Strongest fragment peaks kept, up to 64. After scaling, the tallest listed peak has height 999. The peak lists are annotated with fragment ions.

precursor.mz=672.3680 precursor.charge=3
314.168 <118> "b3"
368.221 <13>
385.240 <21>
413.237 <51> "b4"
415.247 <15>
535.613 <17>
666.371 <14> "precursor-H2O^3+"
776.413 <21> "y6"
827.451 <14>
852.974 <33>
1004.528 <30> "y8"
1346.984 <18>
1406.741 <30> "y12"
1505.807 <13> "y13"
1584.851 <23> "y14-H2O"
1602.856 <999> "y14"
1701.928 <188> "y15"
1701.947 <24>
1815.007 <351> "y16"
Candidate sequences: {"AEIVPVTTTVLDDKGDK[+86.0368]K": "20%", "AEIVPVTTTVLDDK[+86.0368]GDKK": "20%"}
These differ only in where the modification sits.

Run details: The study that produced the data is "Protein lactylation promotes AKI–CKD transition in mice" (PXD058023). Sample source (organism): Mus musculus. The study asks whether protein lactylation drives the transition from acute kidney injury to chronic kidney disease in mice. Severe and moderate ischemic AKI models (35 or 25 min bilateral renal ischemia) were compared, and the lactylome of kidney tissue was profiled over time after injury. Sample details: material: kidney. Digestion of the proteins employed trypsin. Analysis was carried out on timsTOF Pro. The peak lists were processed by MaxQuant, which moves fragments of known charge to their 1+ m/z.